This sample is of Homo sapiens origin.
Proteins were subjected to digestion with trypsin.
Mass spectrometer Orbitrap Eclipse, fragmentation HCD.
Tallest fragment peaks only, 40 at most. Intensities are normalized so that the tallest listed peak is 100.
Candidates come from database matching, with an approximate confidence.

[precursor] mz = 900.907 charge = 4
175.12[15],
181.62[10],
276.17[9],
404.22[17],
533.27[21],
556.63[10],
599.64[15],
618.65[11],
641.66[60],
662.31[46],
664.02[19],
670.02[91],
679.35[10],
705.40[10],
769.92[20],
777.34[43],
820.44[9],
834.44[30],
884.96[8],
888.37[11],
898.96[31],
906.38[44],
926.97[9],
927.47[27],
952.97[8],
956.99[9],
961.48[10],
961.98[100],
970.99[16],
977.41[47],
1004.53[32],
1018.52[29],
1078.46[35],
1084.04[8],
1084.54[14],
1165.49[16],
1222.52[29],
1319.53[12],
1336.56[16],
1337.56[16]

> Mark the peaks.
y1 +R: 175.12
y2 +T: 276.17
y3 +Q: 404.22
y4 +E: 533.27
y5 +E: 662.31
y6 +D: 777.34
y7 +E: 906.38
y8 +A: 977.41
y9 +T: 1078.46
y10 +S: 1165.49
y11 +G: 1222.52
y12 +N: 1336.56
b6^2+: 705.40
b7^2+ +E: 769.92
b8^2+ +E: 834.44
b8^3+: 556.63
b9^2+ +E: 898.96
b9^3+: 599.64
b10^2+ +G: 927.47
b10^3+: 618.65
y7-H2O: 888.37
y12-NH3: 1319.53
b11-H3PO4^2+: 961.98
b12-H3PO4^2+: 1018.52
b13-H3PO4^2+: 1084.04
b13-H3PO4^2+ 13C: 1084.54
y12 13C: 1337.56

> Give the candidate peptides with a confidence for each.
(+304.21)-K(+304.21)REEEEEEEGS(+79.97)IMNGSTAEDEEQTR
Probability correct: 99%